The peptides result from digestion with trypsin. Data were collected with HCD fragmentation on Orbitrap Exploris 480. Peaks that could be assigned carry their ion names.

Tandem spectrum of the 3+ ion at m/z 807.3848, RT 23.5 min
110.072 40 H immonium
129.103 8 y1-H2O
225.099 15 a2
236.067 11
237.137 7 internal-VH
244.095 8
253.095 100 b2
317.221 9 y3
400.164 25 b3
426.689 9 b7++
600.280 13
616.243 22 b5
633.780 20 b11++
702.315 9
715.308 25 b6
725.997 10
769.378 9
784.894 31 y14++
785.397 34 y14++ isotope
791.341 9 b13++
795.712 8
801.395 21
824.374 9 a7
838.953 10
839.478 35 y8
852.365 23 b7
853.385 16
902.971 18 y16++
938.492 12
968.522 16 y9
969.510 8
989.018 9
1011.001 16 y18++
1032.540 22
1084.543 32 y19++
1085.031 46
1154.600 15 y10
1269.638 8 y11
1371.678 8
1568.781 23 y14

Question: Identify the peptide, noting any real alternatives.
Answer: DHFTDVHPTTDWEGTINHAVK
Confidence: 99%

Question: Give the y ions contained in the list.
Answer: y3, y8, y9, y10, y11, y14, y16, y18 and y19.

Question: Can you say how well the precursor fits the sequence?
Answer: Theoretical m/z = 807.3804, thus error = +5.5 ppm.

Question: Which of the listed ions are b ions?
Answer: b2, b3, b5, b6, b7, b11 and b13.

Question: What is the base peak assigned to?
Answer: The identity of the m/z 253.095 peak is b2: the first 2 residues (DH), charge 1+.